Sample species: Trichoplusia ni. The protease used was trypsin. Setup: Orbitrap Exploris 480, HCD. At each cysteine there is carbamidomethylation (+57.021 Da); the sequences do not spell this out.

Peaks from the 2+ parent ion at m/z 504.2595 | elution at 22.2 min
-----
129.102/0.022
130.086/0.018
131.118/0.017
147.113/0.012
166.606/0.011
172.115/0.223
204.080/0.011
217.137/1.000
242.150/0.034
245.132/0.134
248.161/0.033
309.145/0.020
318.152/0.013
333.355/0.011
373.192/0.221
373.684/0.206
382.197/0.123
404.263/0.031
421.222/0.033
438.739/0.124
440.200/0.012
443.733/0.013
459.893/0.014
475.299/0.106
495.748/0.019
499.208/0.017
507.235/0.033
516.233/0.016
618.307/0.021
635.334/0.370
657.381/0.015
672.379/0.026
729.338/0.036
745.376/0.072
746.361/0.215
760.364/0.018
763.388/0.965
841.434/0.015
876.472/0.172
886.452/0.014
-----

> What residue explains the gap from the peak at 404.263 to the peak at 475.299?
Delta = 71.036; match: alanine (A) (residue mass 71.037).

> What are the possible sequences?
MIQCARTK
Probability correct: 99%

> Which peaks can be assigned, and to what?
y1-H2O 129.102, y1-NH3 130.086, y1 147.113, a2 217.137, internal IQ 242.150, b2 245.132, y2 248.161, b3 373.192, y6-NH3(2+) 373.684, y6(2+) 382.197, y3 404.263, y7(2+) 438.739, y4 475.299, precursor-NH3(2+) 495.748, internal QCAR 516.233, y5-NH3 618.307, y5 635.334, y6-H2O 745.376, y6-NH3 746.361, b6 760.364, y6 763.388, y7 876.472

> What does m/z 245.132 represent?
The signal at m/z 245.132 corresponds to b2, namely the first 2 residues (MI), charge 1+.